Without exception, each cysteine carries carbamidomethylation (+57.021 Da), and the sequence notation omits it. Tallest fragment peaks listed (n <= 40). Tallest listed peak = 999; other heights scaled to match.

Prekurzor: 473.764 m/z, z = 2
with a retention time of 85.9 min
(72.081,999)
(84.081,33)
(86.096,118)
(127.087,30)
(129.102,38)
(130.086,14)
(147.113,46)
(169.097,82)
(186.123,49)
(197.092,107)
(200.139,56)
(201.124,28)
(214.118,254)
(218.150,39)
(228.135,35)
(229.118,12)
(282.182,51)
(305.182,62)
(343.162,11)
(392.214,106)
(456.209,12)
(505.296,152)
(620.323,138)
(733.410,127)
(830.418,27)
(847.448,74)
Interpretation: VNLDLSSAK (confidence 99%)
Mods: none; Elemental formula: C40H71N11O15; Calculated mass: 945.5131 Da; Intensity explained: 94%; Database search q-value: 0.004; Measured neutral mass: 945.513 Da; Cleavage: one end was not made by the enzyme; Residues whose order the peaks leave open: none
Identified fragments:
(72.081,999) Imm-V
(84.081,33) Imm-K-NH3
(86.096,118) Imm-L/I
(127.087,30) unassigned
(129.102,38) y1-H2O
(130.086,14) y1-NH3
(147.113,46) y1
(169.097,82) unassigned
(186.123,49) a2
(197.092,107) b2-NH3
(200.139,56) y2-H2O
(201.124,28) y2-NH3
(214.118,254) b2
(218.150,39) y2
(228.135,35) int NL
(229.118,12) int LD
(282.182,51) unassigned
(305.182,62) y3
(343.162,11) int NLD
(392.214,106) y4
(456.209,12) unassigned
(505.296,152) y5
(620.323,138) y6
(733.410,127) y7
(830.418,27) y8-NH3
(847.448,74) y8

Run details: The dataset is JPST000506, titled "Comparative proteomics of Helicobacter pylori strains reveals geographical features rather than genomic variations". The sample: organism: Helicobacter pylori. Digestion of the proteins employed trypsin.